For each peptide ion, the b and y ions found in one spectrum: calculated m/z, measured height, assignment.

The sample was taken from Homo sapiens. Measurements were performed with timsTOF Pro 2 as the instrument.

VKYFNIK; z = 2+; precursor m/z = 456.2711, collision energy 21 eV
228.171 0.680 b2
260.197 0.701 y2
374.240 0.641 y3
521.308 0.615 y4
652.345 0.244 b5
684.372 1.000 y5
765.429 0.397 b6
812.466 0.299 y6

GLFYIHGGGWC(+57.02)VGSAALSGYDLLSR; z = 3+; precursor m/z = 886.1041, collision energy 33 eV
375.235 0.480 y3
488.319 0.480 y4
512.277 0.819 y9^2
547.796 0.493 y10^2
594.329 0.253 b5
603.346 0.625 y5
624.785 0.642 b11^2
655.341 0.421 y13^2
674.319 0.585 b12^2
702.830 0.655 b13^2
731.388 0.184 b6
746.346 0.405 b14^2
766.409 0.332 y6
781.864 0.079 b15^2
784.891 0.155 y15^2
817.383 1.000 b16^2
823.431 0.681 y7
845.430 0.322 b8
873.925 0.447 b17^2
902.452 0.352 b9
910.463 0.740 y8
917.441 0.378 b18^2
1023.547 0.385 y9
1084.997 0.227 b21^2
1094.584 0.493 y10
1165.621 0.118 y11
1241.597 0.270 b24^2
1248.562 0.204 b11
1252.653 0.273 y12
1309.675 0.395 y13
1347.630 0.322 b12

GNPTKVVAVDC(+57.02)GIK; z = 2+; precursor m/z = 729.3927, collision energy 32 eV
477.249 0.950 y4
498.267 0.553 b5
592.276 0.534 y5
597.336 0.863 b6
696.404 0.541 b7
762.381 0.397 y7
767.441 0.143 b8
861.450 1.000 y8
866.509 0.820 b9
960.518 0.571 y9